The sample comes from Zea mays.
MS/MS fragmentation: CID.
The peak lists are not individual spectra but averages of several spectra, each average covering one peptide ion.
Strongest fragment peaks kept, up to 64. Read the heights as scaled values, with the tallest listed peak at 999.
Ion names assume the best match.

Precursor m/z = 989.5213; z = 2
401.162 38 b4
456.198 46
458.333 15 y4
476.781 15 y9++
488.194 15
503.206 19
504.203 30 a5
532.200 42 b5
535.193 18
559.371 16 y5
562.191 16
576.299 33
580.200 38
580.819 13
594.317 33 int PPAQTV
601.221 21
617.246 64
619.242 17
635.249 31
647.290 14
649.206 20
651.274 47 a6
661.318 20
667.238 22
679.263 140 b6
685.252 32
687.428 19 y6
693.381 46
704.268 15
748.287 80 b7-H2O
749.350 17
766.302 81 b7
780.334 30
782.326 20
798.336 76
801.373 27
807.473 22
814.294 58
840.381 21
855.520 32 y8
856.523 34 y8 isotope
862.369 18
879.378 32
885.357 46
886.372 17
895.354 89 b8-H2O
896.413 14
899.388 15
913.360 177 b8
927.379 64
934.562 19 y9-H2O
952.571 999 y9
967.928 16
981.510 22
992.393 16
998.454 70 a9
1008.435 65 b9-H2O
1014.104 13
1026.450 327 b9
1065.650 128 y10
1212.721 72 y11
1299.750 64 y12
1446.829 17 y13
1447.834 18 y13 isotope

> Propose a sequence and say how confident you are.
VEGDMFSFIPPAQTVVLK (confidence 0.99)

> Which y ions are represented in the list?
y4, y5, y6, y8, y9, y10, y11, y12 and y13.